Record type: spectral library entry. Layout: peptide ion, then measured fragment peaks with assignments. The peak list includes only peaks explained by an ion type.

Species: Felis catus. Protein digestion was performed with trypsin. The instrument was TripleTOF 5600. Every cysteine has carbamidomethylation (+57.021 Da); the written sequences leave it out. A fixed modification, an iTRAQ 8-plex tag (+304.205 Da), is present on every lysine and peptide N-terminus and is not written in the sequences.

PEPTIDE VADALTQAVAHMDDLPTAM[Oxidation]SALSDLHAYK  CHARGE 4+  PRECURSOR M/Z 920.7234
110.073: 97 <immonium H>
305.212: 34 <whole tag>
404.279: 76 <b(1)>
451.322: 56 <y(1)>
590.336: 42 <b(3)>
614.379: 94 <y(2)>
661.376: 77 <b(4)>
685.415: 100 <y(3)>
822.473: 80 <y(4)>
857.500: 34 <b(6)-18>
875.514: 47 <b(6)>
928.473: 33 <b(15)^2>
935.578: 41 <y(5)>
1003.568: 56 <b(7)>
1074.610: 43 <b(8)>
1173.679: 38 <b(9)>
1742.856: 82 <b(14)>
Conf.: high